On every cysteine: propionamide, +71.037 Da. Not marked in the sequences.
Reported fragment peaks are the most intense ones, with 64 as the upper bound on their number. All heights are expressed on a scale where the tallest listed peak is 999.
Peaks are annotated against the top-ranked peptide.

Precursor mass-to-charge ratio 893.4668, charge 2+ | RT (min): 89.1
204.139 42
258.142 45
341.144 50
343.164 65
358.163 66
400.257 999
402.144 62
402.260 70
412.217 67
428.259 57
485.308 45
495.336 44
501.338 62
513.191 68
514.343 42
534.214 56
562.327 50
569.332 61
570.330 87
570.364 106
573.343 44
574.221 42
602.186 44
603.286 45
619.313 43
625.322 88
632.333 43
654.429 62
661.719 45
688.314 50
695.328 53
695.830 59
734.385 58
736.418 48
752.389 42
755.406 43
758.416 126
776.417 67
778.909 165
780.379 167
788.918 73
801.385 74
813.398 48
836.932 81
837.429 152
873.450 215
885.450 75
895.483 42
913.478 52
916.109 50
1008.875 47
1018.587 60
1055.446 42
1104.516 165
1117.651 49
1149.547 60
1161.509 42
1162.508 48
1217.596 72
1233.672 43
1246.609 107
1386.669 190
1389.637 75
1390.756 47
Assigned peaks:
400.26 y4
569.33 b6
570.36 y6
695.33 y14^2+
695.83 y14^2+ iso1
758.42 y8
780.38 y16^2+
836.93 y17^2+
837.43 y17^2+ iso1
873.45 y9
895.48 b9-18
913.48 b9
1104.52 y11
1217.60 y12
1386.67 b14
1389.64 y14
Candidate: ILGLGDLGCN(deam)GMGIPVGK, high, 99%
PTMs: deamidation on N10; Formula: C77H132N20O24S2; Explained intensity: 49%; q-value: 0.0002; Protein's organism: Homo sapiens

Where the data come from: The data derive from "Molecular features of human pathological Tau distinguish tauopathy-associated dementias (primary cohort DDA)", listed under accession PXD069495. The sample comes from Homo sapiens. Protease used: trypsin. Run on timsTOF Pro.